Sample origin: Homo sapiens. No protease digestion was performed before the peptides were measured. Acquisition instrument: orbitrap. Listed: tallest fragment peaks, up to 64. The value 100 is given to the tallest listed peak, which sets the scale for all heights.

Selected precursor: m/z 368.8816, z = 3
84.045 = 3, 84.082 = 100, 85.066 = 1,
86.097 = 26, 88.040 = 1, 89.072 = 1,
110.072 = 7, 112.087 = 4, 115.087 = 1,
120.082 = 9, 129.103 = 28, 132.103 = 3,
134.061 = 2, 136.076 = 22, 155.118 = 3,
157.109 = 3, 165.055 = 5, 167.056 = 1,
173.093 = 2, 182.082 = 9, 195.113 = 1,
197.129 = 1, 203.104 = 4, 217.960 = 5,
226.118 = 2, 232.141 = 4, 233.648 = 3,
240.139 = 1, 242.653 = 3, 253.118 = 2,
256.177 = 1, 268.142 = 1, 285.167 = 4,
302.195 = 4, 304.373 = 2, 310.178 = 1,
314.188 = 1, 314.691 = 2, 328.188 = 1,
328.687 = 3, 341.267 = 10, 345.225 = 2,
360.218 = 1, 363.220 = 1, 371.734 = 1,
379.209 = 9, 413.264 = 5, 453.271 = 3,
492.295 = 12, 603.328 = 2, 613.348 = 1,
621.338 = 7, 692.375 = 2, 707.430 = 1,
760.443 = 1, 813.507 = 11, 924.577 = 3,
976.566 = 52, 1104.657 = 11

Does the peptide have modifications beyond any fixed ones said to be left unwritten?
Modifications to report: none.

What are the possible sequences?
#1 RQKAELGRF (99%)

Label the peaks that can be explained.
- 84.045: Imm-E-H2O
- 84.082: Imm-K-NH3
- 86.097: Imm-L/I
- 112.087: Imm-R-NH3
- 120.082: Imm-F
- 233.648: b(4)-H2O++
- 242.653: b(4)++
- 268.142: b(2)-NH3
- 285.167: b(2)
- 379.209: y(3)
- 413.264: b(3)
- 492.295: y(4)
- 603.328: y(5)-H2O
- 613.348: b(5)
- 621.338: y(5)
- 692.375: y(6)

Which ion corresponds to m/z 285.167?
m/z 285.167 represents b(2), namely the first 2 residues (RQ), charge 1+.